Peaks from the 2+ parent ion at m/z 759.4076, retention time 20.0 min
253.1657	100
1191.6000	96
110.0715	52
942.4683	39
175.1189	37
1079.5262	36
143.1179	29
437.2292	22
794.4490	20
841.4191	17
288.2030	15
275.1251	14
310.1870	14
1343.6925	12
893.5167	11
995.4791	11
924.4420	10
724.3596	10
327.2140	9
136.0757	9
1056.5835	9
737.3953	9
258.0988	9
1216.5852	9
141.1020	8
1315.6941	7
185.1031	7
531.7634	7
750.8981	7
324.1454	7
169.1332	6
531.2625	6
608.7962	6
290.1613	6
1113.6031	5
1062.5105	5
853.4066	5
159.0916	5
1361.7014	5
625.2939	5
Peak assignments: 175.1189 = y1, 625.2939 = y5, 724.3596 = y6, 853.4066 = y7, 924.4420 = y8, 995.4791 = y9, 1191.6000 = y11, 327.2140 = b2, 794.4490 = b7, 893.5167 = b8, 1056.5835 = b9, 1113.6031 = b10, 1343.6925 = b12, 310.1870 = b2-NH3, 143.1179 = a1, 1315.6941 = a12, 750.8981 = prec-NH3++, 136.0757 = Imm-Y
Peptide: [Carbamidomethyl]-LRPVAAEVYGTER
Conf.: favoured, 65%
Next best: something else [outside chance, 35%]
Neutral mass: 1516.801 Da

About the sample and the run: Material from Homo sapiens was analysed. The sample: material: sputum. Protease for the digest: trypsin. Mass spectrometer used: Q Exactive HF.